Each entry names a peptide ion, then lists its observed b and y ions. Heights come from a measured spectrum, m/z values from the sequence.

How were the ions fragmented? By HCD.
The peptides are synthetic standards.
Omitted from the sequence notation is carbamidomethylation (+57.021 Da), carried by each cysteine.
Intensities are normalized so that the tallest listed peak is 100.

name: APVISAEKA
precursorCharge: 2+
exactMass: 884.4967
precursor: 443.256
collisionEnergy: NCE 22
peaks:
  - [407.74, 100, "y8^2+"]
  - [618.35, 44, "y6"]
  - [717.41, 40, "y7"]
  - [505.26, 39, "y5"]
  - [169.10, 23, "b2"]
  - [268.17, 23, "b3"]
  - [381.25, 12, "b4"]
  - [668.36, 7, "b7"]
  - [814.47, 7, "y8"]
  - [218.15, 5, "y2"]
  - [418.23, 5, "y4"]
  - [359.21, 4, "y7^2+"]
  - [398.73, 4, "b8^2+"]
  - [468.28, 3, "b5"]
  - [347.19, 2, "y3"]
  - [796.46, 1, "b8"]

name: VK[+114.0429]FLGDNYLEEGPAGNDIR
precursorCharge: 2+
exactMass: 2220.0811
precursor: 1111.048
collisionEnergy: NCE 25
peaks:
  - [799.41, 100, "y8"]
  - [1057.49, 76, "y10"]
  - [928.45, 62, "y9"]
  - [1619.73, 62, "y15"]
  - [1170.57, 53, "y11"]
  - [288.20, 48, "y2"]
  - [602.37, 41, "b4"]
  - [1879.88, 40, "y17"]
  - [1422.69, 37, "b11"]
  - [1164.60, 35, "b9"]
  - [342.21, 33, "b2"]
  - [742.38, 33, "y7"]
  - [1061.51, 33, "y18^2+"]
  - [489.28, 32, "b3"]
  - [1447.68, 30, "y13"]
  - [1732.81, 29, "y16"]
  - [1293.65, 26, "b10"]
  - [1333.64, 25, "y12"]
  - [574.29, 24, "y5"]
  - [1051.52, 24, "b8"]
  - [774.41, 22, "b6"]
  - [1562.71, 16, "y14"]
  - [888.46, 15, "b7"]
  - [175.12, 13, "y1"]
  - [940.44, 13, "y17^2+"]
  - [1479.71, 11, "b12"]
  - [659.39, 10, "b5"]
  - [403.23, 8, "y3"]
  - [1647.80, 7, "b14"]
  - [517.27, 6, "y4"]
  - [1933.89, 6, "b17"]
  - [645.33, 4, "y6"]
  - [866.91, 3, "y16^2+"]

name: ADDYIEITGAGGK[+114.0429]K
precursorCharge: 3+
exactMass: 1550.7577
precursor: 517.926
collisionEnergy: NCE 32
peaks:
  - [631.35, 100, "y6"]
  - [732.40, 81, "y7"]
  - [503.29, 74, "y4"]
  - [574.33, 39, "y5"]
  - [302.10, 38, "b3"]
  - [187.07, 28, "b2"]
  - [845.48, 25, "y8"]
  - [707.29, 23, "b6"]
  - [446.27, 22, "y3"]
  - [974.53, 21, "y9"]
  - [465.16, 18, "b4"]
  - [389.25, 14, "y2"]
  - [578.25, 13, "b5"]
  - [366.70, 9, "y7^2+"]
  - [147.11, 7, "y1"]
  - [287.67, 6, "y5^2+"]
  - [316.18, 4, "y6^2+"]
  - [223.64, 3, "y3^2+"]
  - [1087.61, 3, "y10"]
  - [252.15, 2, "y4^2+"]
  - [423.25, 2, "y8^2+"]
  - [544.31, 2, "y10^2+"]
  - [487.77, 1, "y9^2+"]

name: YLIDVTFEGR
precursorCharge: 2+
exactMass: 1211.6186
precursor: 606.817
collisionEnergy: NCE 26
peaks:
  - [936.48, 100, "y8"]
  - [823.39, 72, "y7"]
  - [277.15, 66, "b2"]
  - [609.30, 38, "y5"]
  - [708.37, 22, "y6"]
  - [508.25, 12, "y4"]
  - [505.27, 11, "b4"]
  - [468.74, 6, "y8^2+"]
  - [1049.56, 6, "y9"]
  - [232.14, 5, "y2"]
  - [390.24, 5, "b3"]
  - [604.33, 4, "b5"]
  - [361.18, 3, "y3"]
  - [525.28, 2, "y9^2+"]
  - [175.12, 1, "y1"]

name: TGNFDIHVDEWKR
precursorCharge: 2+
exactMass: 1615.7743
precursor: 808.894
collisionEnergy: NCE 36
peaks:
  - [969.49, 100, "y7"]
  - [832.43, 57, "y6"]
  - [733.36, 47, "y5"]
  - [618.34, 46, "y4"]
  - [175.12, 36, "y1"]
  - [1082.57, 33, "y8"]
  - [273.12, 31, "b3"]
  - [1197.60, 27, "y9"]
  - [535.21, 25, "b5"]
  - [485.25, 24, "y7^2+"]
  - [489.29, 19, "y3"]
  - [159.08, 15, "b2"]
  - [785.36, 11, "b7"]
  - [541.79, 9, "y8^2+"]
  - [420.19, 8, "b4"]
  - [672.84, 8, "y10^2+"]
  - [303.21, 7, "y2"]
  - [599.30, 7, "y9^2+"]
  - [758.37, 3, "y12^2+"]
  - [884.43, 3, "b8"]
  - [1344.67, 3, "y10"]
  - [729.86, 2, "y11^2+"]
  - [999.45, 2, "b9"]

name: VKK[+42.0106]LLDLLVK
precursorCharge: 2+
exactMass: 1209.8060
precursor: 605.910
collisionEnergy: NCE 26
peaks:
  - [983.65, 100, "y8"]
  - [556.38, 53, "y9^2+"]
  - [813.54, 50, "y7"]
  - [228.17, 32, "b2"]
  - [472.35, 25, "y4"]
  - [398.28, 24, "b3"]
  - [965.64, 21, "b8"]
  - [147.11, 20, "y1"]
  - [700.46, 20, "y6"]
  - [739.47, 20, "b6"]
  - [1064.71, 19, "b9"]
  - [246.18, 15, "y2"]
  - [587.38, 12, "y5"]
  - [511.36, 9, "b4"]
  - [852.56, 9, "b7"]
  - [492.33, 8, "y8^2+"]
  - [624.44, 6, "b5"]
  - [483.32, 5, "b8^2+"]
  - [359.27, 4, "y3"]
  - [426.78, 3, "b7^2+"]